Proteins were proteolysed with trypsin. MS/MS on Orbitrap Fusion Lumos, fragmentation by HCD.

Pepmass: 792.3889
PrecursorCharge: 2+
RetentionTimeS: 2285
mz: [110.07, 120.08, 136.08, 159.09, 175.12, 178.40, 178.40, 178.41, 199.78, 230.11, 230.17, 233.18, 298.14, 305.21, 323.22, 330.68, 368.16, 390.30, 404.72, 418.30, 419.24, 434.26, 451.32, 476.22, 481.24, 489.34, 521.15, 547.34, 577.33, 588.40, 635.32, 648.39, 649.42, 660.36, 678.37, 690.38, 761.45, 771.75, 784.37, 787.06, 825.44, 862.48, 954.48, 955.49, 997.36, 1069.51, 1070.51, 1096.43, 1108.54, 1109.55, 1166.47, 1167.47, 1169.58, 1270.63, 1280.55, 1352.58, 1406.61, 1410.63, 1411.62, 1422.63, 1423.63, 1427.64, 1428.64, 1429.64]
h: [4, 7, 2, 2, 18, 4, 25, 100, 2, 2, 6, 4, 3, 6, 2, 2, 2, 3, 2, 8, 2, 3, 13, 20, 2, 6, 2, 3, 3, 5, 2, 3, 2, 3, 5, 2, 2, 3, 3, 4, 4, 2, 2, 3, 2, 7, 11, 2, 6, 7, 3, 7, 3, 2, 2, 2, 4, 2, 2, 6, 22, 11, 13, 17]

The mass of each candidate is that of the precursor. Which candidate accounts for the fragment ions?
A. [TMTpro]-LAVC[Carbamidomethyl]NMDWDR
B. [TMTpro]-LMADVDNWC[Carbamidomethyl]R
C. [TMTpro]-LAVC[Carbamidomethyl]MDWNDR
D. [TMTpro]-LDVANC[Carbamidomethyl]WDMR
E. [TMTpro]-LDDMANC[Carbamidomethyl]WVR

Pick A, [TMTpro]-LAVC[Carbamidomethyl]NMDWDR. Compare the matched b and y ions: 8 for A, 3 for B, 5 for C, 3 for D and 3 for E.

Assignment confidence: 95%
Marked peaks: 476.22 y3+, 175.12 y1+, 418.30 b1+, 1109.55 b7+ isotope, 489.34 b2+, 305.21 cleaved tag, 1108.54 b7+, 588.40 b3+, 390.30 a1+, 1166.47 y9+, 862.48 b5+, 159.09 Imm-W